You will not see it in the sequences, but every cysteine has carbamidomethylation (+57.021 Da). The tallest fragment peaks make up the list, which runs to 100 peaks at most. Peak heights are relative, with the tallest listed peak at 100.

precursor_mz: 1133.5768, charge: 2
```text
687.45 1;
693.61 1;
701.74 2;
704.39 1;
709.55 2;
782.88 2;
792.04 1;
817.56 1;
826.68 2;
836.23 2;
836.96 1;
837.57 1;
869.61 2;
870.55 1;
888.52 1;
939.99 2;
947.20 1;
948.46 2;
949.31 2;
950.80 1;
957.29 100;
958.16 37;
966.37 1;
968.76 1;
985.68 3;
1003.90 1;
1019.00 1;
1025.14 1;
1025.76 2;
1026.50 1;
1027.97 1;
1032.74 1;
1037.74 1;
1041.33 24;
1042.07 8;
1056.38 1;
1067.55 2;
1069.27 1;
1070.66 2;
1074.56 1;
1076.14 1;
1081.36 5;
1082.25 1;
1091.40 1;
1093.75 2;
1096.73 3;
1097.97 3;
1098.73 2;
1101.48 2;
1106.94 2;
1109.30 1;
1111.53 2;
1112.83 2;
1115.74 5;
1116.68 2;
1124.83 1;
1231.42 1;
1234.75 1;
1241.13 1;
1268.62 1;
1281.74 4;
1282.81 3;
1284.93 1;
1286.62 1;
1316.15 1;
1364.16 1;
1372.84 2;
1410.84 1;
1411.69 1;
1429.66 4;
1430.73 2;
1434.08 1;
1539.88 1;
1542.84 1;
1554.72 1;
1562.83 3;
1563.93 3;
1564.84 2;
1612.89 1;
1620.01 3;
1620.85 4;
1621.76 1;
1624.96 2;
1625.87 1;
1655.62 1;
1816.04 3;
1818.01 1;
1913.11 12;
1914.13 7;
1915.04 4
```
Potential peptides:
1. ANPAPPVGPALGQAGVNIMGFCK, 0.99
Calculated mass: 2265.1398 Da
Precursor mass error: -0.3 ppm
Explained intensity: 48%
Backbone bonds with an ion: 7 of 22
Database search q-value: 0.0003
Protein's organism: Bacillus subtilis
Precursor neutral mass: 2265.139 Da
Order taken from the database: A1-N2, P3-A4, P6-V7, P9-L11, G12-Q13, A14-K23
Fragment assignments: 1096.73 -> y10, 1562.83 -> y15, 1620.01 -> y16 +G, 1816.04 -> y18 +PV, 1913.11 -> y19 +P, 957.29 -> y19++, 1041.33 -> y21++ +PA, 985.68 -> b11, 1563.93 -> y15 M+1, 1914.13 -> y19 M+1

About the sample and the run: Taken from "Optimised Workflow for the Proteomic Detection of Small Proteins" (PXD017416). Sample organism: Bacillus subtilis subsp. subtilis str. 168. Experimental condition: strain: 168 trp+; material: cells (intracellular proteins); extract: Lys-C digest; method: LTQ Orbitrap Elite, CID. Fragmentation was carried out by CID. Fragments were measured at unit resolution, so match them within 0.5 m/z.